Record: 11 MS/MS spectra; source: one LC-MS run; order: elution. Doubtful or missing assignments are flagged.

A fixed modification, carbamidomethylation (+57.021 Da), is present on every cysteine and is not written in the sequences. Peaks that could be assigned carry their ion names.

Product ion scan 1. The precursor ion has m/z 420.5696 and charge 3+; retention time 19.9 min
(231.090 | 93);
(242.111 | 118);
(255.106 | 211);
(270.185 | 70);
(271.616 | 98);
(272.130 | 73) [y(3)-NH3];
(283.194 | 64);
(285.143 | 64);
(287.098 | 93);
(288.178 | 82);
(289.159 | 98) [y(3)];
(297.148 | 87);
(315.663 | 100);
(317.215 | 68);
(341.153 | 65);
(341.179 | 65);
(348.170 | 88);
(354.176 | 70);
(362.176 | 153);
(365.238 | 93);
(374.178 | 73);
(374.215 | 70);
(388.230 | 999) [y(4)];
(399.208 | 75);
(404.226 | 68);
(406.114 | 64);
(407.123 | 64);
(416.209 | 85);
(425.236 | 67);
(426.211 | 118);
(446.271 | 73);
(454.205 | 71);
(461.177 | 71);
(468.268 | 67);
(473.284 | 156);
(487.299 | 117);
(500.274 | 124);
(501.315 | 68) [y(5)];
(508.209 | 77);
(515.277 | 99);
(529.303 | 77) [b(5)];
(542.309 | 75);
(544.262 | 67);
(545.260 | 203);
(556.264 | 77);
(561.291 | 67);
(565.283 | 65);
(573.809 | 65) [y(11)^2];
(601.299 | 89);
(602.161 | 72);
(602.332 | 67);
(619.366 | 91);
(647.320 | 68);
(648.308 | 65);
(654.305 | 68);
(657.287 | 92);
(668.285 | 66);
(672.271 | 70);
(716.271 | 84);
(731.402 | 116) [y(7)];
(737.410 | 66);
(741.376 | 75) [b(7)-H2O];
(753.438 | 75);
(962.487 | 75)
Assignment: IGKTEETIVGGR
Est. probability: 0.90
Elemental formula: C53H94N16O19; Calculated monoisotopic mass: 1258.6881 Da; Explained intensity: 25%; From protein: 2-oxoacid ferredoxin oxidoreductase Vor (vor, A0A0H3CCR2); Protein positions: 771-782; Observed mass: 1258.687 Da; Stretches of unproven order: G2-E5, E6-T7, G10-R12

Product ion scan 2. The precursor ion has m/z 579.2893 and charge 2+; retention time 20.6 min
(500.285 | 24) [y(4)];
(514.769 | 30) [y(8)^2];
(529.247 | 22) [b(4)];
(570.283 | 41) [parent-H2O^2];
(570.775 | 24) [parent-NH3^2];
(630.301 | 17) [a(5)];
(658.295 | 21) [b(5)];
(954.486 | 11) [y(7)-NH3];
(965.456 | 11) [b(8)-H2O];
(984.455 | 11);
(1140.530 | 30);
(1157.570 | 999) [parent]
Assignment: EGWREPVER
Est. probability: 0.90
Elemental formula: C50H76N16O16; Calculated monoisotopic mass: 1156.5625 Da; Explained intensity: 97%; From protein: Glycosyltransferase involved in cell wall biogenesis (CCNA_01392, A0A0H3C6E9); Protein positions: 89-97; Observed mass: 1156.564 Da; Stretches of unproven order: G2-R4, P6-R9

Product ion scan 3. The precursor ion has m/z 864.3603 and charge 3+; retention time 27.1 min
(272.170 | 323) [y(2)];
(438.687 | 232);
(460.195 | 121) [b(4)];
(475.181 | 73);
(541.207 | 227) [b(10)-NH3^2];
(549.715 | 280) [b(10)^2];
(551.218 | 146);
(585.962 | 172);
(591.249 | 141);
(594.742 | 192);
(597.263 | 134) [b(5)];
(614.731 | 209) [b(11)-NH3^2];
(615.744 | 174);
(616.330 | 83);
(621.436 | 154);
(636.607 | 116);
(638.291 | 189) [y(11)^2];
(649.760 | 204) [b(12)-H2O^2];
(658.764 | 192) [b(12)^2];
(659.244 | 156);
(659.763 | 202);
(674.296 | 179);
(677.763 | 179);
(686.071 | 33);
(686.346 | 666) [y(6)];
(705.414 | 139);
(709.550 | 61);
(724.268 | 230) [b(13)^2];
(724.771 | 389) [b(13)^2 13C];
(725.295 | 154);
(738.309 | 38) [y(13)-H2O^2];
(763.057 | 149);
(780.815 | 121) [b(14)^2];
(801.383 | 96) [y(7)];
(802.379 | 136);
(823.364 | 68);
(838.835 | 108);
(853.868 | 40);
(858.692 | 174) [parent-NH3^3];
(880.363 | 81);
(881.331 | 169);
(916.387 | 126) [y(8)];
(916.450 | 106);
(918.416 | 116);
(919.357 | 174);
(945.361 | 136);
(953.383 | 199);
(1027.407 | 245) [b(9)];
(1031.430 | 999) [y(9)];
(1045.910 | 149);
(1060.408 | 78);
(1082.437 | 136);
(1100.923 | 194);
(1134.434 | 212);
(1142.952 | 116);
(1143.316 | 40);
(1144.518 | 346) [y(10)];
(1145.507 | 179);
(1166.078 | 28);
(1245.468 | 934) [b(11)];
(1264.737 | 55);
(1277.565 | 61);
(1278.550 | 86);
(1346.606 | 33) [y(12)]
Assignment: EQTTHDEADAM[Oxidation]AMIDDDPSTEPR
Est. probability: 0.90
Alternatives: EQTTHDEADAMAM[Oxidation]IDDDPSTEPR (0.05)
The peaks do not settle the modification site.
Elemental formula: C102H159N29O46S2; Calculated monoisotopic mass: 2590.0435 Da; Explained intensity: 54%; From protein: Integral membrane protein (CCNA_01295, A0A0H3C7S8); Protein positions: 101-123; Observed mass: 2590.059 Da; Stretches of unproven order: E1-T4, D6-D9, P18-E21, P22-R23

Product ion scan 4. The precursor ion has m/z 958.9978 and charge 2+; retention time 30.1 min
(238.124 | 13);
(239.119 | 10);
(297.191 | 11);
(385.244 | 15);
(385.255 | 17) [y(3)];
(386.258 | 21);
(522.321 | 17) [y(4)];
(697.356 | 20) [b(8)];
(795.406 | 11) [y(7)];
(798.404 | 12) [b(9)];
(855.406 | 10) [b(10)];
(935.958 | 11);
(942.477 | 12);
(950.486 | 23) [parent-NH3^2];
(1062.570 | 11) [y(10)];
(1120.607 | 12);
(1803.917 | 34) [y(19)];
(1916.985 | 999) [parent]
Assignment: LPSAGAAETGGPLSGEHPLR
Est. probability: 0.90
Elemental formula: C82H133N25O28; Calculated monoisotopic mass: 1915.9752 Da; Explained intensity: 92%; From protein: histidine kinase (CCNA_00760, A0A0H3C5H6); Protein positions: 429-448; Observed mass: 1915.981 Da; Stretches of unproven order: P2-E8, G11-L13, S14-E16, P18-R20

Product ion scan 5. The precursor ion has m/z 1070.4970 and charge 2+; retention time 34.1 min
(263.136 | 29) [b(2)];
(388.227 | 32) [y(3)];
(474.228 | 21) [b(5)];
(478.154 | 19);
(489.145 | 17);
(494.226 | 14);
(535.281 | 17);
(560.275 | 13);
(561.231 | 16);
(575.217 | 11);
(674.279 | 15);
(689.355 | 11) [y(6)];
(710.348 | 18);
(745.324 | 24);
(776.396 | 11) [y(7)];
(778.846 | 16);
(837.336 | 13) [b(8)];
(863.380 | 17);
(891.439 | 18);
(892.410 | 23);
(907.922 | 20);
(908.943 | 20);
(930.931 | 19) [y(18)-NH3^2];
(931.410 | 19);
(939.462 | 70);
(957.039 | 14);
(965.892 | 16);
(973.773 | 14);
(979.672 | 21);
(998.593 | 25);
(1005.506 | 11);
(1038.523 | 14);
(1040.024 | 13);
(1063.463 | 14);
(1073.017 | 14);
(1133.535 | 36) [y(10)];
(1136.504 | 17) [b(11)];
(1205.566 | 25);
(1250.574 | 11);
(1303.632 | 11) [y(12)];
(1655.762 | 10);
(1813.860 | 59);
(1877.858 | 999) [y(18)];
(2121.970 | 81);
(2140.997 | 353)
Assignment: YVPGGTDM[Oxidation]VAELDSTAENVR
Est. probability: 0.90
Elemental formula: C89H142N24O35S; Calculated monoisotopic mass: 2138.9790 Da; Explained intensity: 53%; From protein: D-cysteine desulfhydrase (CCNA_02112, A0A0H3CB47); Protein positions: 125-144; Observed mass: 2138.979 Da; Stretches of unproven order: Y1-V2, P3-G5, T6-M8, V9-A10, L12-D13, T15-E17, N18-R20

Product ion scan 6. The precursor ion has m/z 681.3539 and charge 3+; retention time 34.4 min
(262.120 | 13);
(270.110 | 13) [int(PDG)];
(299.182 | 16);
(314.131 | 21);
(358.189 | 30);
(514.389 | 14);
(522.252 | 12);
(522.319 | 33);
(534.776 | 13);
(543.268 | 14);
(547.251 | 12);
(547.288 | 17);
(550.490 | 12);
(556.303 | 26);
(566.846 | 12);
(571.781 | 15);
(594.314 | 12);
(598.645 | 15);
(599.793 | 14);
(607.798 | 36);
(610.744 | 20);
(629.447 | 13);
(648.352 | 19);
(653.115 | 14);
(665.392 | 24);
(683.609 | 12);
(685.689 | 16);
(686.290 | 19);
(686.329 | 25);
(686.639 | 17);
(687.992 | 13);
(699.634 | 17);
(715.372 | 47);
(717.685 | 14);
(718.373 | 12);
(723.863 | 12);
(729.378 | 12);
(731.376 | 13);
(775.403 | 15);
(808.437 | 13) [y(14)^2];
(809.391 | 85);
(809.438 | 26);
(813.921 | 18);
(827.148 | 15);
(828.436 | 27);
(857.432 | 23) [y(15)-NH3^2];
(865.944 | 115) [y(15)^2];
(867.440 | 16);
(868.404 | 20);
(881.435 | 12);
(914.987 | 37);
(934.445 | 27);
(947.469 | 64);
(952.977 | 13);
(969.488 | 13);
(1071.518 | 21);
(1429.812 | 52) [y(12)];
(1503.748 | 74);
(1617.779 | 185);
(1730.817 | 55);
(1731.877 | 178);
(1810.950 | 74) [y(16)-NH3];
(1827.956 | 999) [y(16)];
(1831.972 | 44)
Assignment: DVPDGETWTGFPARPLKR
Est. probability: 0.60
Observed mass: 2041.040 Da

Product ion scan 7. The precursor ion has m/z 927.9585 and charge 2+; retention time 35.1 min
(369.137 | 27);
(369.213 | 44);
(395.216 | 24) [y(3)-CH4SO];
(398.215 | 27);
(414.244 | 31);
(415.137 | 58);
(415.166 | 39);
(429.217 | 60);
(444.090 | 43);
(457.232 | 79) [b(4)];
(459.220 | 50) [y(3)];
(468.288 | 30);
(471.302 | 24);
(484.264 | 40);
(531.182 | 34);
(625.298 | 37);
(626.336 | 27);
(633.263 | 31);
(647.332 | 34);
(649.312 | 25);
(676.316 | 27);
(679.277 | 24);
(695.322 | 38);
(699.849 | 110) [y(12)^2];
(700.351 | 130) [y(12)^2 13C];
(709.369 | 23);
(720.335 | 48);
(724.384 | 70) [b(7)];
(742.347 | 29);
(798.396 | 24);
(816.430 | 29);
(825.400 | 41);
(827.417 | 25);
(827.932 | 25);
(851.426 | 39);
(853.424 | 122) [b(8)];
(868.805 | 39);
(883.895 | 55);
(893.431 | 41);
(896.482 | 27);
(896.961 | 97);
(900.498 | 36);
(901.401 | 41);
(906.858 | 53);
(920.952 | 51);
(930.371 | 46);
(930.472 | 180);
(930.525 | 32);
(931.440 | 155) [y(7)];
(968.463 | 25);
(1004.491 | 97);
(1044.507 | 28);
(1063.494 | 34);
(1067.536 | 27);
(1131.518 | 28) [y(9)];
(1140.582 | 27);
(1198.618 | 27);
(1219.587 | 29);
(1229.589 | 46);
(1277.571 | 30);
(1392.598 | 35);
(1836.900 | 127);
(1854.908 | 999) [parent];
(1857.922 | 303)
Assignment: VLEDPAVEAPEFVHM[Oxidation]R
Est. probability: 0.90
Elemental formula: C82H127N21O26S; Calculated monoisotopic mass: 1853.8982 Da; Explained intensity: 41%; From protein: Argininosuccinate synthase (argG, B8GXL9); Protein positions: 197-212; Observed mass: 1853.902 Da; Stretches of unproven order: V1-D4, P5-V7, P10-V13, H14-R16

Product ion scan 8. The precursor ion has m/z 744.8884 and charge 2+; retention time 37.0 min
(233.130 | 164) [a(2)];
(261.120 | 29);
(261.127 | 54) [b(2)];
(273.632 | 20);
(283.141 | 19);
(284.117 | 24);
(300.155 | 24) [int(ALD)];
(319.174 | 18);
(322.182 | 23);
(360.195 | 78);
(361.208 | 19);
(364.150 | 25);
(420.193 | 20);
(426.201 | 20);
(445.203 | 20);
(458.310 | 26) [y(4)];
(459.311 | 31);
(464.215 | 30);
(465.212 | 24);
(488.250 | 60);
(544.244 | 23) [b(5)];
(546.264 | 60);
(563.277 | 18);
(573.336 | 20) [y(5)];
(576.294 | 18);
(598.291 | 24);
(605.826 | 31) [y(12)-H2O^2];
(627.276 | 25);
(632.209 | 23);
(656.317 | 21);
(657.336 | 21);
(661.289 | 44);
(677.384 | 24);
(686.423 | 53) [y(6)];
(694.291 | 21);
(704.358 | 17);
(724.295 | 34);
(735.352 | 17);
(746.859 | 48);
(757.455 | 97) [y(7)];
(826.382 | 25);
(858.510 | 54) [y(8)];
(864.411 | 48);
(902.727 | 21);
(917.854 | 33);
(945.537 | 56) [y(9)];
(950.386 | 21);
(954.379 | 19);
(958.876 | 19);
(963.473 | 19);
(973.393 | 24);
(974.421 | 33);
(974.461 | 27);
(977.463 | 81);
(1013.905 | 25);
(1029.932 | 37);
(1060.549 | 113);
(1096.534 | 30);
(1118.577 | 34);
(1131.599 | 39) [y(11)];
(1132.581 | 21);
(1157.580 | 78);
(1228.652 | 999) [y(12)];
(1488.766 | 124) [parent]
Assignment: M[Oxidation]IPADSTALDLAVR
Est. probability: 0.99
Elemental formula: C63H109N17O22S; Calculated monoisotopic mass: 1487.7654 Da; Explained intensity: 53%; From protein: Uncharacterized protein (CCNA_03357, A0A0H3CD23); Protein positions: 1-14; Observed mass: 1487.762 Da; Stretches of unproven order: M1-I2, A4-D5, L11-R14

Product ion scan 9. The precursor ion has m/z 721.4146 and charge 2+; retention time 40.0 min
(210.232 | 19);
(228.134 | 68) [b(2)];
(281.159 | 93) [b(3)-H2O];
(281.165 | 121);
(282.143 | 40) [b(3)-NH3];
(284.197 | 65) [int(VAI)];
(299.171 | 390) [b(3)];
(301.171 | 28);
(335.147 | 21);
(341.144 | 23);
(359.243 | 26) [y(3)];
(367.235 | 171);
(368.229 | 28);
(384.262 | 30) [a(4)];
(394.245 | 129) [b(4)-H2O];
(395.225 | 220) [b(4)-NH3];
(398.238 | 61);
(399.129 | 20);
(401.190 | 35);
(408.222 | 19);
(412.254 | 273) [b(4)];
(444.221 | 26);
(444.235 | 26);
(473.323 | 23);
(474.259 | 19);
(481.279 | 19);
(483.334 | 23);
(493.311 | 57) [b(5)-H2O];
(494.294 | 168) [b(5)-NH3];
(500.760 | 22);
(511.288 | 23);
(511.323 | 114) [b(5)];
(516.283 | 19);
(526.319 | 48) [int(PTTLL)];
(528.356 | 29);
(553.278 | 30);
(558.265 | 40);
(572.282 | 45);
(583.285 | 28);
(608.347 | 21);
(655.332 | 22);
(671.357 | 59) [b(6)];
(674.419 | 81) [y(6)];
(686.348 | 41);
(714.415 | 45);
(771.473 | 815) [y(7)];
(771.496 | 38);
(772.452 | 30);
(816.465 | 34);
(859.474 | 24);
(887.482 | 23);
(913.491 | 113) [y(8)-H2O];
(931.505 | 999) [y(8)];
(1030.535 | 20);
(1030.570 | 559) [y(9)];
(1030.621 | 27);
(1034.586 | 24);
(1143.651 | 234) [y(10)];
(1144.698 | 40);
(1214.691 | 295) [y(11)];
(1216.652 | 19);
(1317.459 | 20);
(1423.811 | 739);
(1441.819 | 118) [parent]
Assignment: QVAIVCPTTLLAR
Est. probability: 0.99
Elemental formula: C63H112N18O18S; Calculated monoisotopic mass: 1440.8123 Da; Explained intensity: 70%; From protein: Transcription-repair-coupling factor (mfd, A0A0H3C9F5); Protein positions: 657-669; Observed mass: 1440.815 Da; Stretches of unproven order: Q1-V2, T8-L10, L11-R13

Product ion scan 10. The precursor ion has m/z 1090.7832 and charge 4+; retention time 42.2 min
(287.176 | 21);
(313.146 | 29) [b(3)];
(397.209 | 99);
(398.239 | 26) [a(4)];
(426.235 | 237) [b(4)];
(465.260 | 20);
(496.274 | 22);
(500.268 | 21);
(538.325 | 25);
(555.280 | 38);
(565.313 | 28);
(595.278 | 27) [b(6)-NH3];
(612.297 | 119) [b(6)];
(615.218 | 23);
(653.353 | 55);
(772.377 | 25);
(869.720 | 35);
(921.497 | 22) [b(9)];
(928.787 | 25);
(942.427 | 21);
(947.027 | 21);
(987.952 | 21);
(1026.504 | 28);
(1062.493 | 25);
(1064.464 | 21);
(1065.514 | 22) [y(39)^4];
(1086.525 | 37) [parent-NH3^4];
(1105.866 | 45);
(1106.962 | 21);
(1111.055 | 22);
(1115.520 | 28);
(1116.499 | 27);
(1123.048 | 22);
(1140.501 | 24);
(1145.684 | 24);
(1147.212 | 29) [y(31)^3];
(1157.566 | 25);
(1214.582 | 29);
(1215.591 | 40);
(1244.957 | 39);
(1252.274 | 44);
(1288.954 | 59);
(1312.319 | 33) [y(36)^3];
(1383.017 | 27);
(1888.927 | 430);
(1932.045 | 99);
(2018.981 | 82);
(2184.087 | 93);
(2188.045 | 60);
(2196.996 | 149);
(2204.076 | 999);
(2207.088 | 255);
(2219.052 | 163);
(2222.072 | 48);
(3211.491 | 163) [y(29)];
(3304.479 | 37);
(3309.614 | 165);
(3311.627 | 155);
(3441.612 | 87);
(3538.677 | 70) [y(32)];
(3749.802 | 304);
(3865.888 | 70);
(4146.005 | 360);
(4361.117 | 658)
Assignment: TNPIADPIVEVPDTDAM[Oxidation]SPLVHM[Oxidation]DSTPEGAVTVWINRPDK
Est. probability: 0.60
Observed mass: 4359.104 Da

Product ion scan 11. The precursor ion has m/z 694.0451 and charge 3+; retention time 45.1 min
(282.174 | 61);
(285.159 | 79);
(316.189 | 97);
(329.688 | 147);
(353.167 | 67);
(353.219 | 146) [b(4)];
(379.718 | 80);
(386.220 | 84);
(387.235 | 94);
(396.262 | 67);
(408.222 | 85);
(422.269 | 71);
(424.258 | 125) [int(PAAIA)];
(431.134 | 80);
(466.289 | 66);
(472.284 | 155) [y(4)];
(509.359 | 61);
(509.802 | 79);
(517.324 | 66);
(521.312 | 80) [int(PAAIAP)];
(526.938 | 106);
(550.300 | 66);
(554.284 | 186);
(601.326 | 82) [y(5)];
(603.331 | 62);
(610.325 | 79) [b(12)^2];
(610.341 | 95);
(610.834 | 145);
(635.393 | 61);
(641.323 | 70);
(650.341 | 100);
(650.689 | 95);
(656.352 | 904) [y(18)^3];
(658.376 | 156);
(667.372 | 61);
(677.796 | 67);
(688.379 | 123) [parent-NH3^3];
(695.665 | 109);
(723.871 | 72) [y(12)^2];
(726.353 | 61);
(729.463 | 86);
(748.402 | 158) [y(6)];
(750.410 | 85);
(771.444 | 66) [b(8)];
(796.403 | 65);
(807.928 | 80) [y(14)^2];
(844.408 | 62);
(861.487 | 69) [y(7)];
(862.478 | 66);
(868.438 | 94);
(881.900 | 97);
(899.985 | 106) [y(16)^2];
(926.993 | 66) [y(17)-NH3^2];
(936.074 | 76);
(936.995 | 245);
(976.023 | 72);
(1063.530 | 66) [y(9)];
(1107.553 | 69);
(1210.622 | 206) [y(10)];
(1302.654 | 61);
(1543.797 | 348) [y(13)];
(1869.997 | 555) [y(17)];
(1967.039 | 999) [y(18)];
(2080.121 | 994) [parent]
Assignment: LPAAIAPHVFSDIFETPVR
Est. probability: 0.99
Elemental formula: C98H150N24O26; Calculated monoisotopic mass: 2079.1153 Da; Explained intensity: 59%; From protein: Glucokinase (CCNA_02549, A0A0H3CAT2); Protein positions: 257-275; Observed mass: 2079.113 Da; Stretches of unproven order: S11-D12, T16-R19

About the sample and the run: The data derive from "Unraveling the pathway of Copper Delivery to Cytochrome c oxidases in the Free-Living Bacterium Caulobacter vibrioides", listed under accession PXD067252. The sample comes from Caulobacter vibrioides NA1000. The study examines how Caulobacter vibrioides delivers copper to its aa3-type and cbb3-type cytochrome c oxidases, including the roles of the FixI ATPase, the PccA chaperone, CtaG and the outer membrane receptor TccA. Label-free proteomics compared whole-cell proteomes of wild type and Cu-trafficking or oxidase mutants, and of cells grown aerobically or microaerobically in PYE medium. Proteins were cut into peptides with trypsin. MS used: timsTOF Pro.